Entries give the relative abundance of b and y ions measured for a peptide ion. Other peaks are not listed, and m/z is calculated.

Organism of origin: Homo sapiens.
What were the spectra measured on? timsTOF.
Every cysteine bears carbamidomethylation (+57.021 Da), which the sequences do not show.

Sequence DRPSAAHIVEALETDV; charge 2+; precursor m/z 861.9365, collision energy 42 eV
334.161:14 <y3>
456.220:32 <b4>
463.203:31 <y4>
576.288:27 <y5>
598.294:61 <b6>
647.325:30 <y6>
735.353:100 <b7>
776.367:30 <y7>
848.437:35 <b8>
875.436:16 <y8>
947.506:62 <b9>
1076.548:24 <b10>
1147.585:41 <b11>
1260.670:21 <b12>

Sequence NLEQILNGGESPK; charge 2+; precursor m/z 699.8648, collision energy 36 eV
228.134:53 <b2>
357.177:83 <b3>
460.240:91 <y4>
485.235:25 <b4>
517.262:70 <y5>
574.283:10 <y6>
598.320:80 <b5>
711.404:58 <b6>
801.410:100 <y8>

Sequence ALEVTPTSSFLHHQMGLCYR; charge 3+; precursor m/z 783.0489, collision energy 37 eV
314.171:39 <b3>
413.239:22 <b4>
498.213:23 <y3>
514.287:44 <b5>
532.742:29 <y8^2>
657.813:29 <y10^2>
774.864:25 <y12^2>
799.359:28 <y6>
818.380:30 <y13^2>
868.903:32 <y14^2>
917.430:100 <y15^2>
927.418:16 <y7>
967.954:48 <y16^2>
1017.488:12 <y17^2>
1064.476:19 <y8>
1082.009:37 <y18^2>
1146.604:10 <b11>
1201.535:26 <y9>

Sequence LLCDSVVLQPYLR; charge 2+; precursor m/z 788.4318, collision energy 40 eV
451.266:61 <y3>
502.233:48 <b4>
548.319:100 <y4>
676.378:47 <y5>
787.402:71 <b7>
789.462:25 <y6>
888.530:84 <y7>
987.599:23 <y8>
1074.631:58 <y9>
1189.658:68 <y10>
1349.688:60 <y11>